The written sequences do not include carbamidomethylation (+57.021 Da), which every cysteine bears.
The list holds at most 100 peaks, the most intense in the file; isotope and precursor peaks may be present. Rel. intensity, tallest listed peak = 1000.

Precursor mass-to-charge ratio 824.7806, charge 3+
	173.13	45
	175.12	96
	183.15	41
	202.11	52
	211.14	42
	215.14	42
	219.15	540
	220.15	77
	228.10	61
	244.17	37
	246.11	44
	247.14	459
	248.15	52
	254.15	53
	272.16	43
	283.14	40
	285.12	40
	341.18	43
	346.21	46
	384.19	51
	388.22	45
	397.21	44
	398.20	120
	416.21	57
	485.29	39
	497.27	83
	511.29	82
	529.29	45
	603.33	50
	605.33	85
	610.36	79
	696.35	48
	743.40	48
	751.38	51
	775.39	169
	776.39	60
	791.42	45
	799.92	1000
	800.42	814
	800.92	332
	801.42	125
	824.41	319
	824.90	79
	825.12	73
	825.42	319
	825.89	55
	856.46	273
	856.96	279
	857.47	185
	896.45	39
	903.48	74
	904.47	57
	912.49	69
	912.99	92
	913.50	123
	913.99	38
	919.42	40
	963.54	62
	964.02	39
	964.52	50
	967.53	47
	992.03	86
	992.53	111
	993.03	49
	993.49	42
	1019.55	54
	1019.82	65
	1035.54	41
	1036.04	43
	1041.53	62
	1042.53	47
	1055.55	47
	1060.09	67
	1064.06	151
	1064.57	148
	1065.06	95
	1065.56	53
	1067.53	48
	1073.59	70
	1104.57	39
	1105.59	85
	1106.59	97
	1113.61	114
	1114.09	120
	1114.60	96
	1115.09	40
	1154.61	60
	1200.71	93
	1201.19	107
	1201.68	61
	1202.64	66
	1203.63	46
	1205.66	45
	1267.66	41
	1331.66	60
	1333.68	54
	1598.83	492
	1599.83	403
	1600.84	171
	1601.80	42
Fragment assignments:
175.12 y1+
388.22 y4+
775.39 y8+
903.48 y9+
1073.59 y11+
1202.64 y12+
1331.66 y13+
751.38 y15++
1598.83 y16+
799.92 y16++
856.46 y17++
912.99 y18++
963.54 y19++
992.03 y20++
1035.54 y21++
1064.06 y22++
1113.61 y23++
247.14 b2+
346.21 b3+
791.42 y16-NH3++
1055.55 y22-NH3++
1154.61 y24-NH3++
743.40 b8-H2O+
219.15 a2+
183.15 internal IP-CO
211.14 internal IP
215.14 internal TI
228.10 internal SGT-H2O
246.11 internal SGT
254.15 internal GTI-H2O
272.16 internal GTI
397.21 internal PGLE
220.15 a2+ 13C
248.15 b2+ 13C
776.39 y8+ 13C
800.42 y16++ 13C
800.92 y16++ 13C2
801.42 y16++ 13C3
856.96 y17++ 13C
857.47 y17++ 13C2
913.50 y18++ 13C
992.53 y20++ 13C
993.03 y20++ 13C2
1036.04 y21++ 13C
1064.57 y22++ 13C
1065.06 y22++ 13C2
1599.83 y16+ 13C
1600.84 y16+ 13C2
Ranking:
1. FVVGSGTIIPGLEEGIKGMQAGGVR (confidence 99%)
Mods: none
Formula: C109H182N30O33S
Calculated mass: 2471.3206 Da
Error: -0.3 ppm
Bond coverage: 16 of 24
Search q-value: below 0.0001
Source protein: peptidylprolyl isomerase (Esi_0176_0065, D8LGT5)

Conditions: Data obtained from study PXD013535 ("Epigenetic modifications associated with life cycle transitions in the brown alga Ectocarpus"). The sample under study is from Ectocarpus siliculosus. Recorded for this sample: strain: Ec32; material: histones from isolated nuclei; extract: acid-extracted histones, SDS-PAGE gel band, protease digest. Proteolytic enzyme: trypsin. Spectra were acquired by HCD fragmentation; the instrument was Q Exactive HF-X.